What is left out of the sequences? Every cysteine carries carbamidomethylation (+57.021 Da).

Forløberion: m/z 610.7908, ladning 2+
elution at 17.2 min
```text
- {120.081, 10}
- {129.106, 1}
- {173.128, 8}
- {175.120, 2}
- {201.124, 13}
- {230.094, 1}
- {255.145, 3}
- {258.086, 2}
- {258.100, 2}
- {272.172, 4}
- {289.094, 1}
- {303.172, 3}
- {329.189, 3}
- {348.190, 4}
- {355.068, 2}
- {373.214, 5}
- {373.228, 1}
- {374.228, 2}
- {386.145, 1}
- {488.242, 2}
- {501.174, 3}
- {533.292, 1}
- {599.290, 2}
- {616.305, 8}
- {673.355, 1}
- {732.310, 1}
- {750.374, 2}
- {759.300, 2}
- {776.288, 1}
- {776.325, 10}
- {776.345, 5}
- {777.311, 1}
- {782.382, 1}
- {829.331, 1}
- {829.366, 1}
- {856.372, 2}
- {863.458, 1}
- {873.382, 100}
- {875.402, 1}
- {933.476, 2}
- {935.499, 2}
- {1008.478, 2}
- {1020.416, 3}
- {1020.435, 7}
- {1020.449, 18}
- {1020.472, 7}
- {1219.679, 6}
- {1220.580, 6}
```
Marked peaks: 175.120 -> y(1) +R | 272.172 -> y(2) +P | 373.214 -> y(3) +T | 488.242 -> y(4) +D | 616.305 -> y(5) +Q | 776.345 -> y(6) +C | 873.382 -> y(7) +P | 1020.449 -> y(8) +F | 201.124 -> b(2) +SL | 348.190 -> b(3) +F | 255.145 -> y(2)-17 | 599.290 -> y(5)-17 | 759.300 -> y(6)-17 | 856.372 -> y(7)-17 | 173.128 -> a(2) | 289.094 -> internal CQ | 386.145 -> internal PCQ | 501.174 -> internal PCQD | 120.081 -> imm(F)
Putative IDs:
* SLFPCQDTPR [0.99]
Mods: only the fixed ones; Elemental formula: C52H81N15O17S; Precursor mass error: +1.2 ppm; Intensity explained: 72%; Backbone bonds with an ion: 8 of 9; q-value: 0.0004; Precursor neutral mass: 1219.567 Da; Residues whose order the peaks leave open: S1-L2

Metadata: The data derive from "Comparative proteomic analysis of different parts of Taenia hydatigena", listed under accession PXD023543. Material from Taenia hydatigena was analysed. The study compares the proteomes of two parts of the larval cyst (Cysticercus tenuicollis) of the canine tapeworm Taenia hydatigena: the scolex (CS) and the cyst without the scolex (CWS). The cysts were collected from the mesentery of slaughtered sheep and profiled by label-free LC-MS/MS, with selected proteins validated by Western blotting. Enzyme used for proteolysis: trypsin. Tandem mass spectra were obtained on TripleTOF 5600.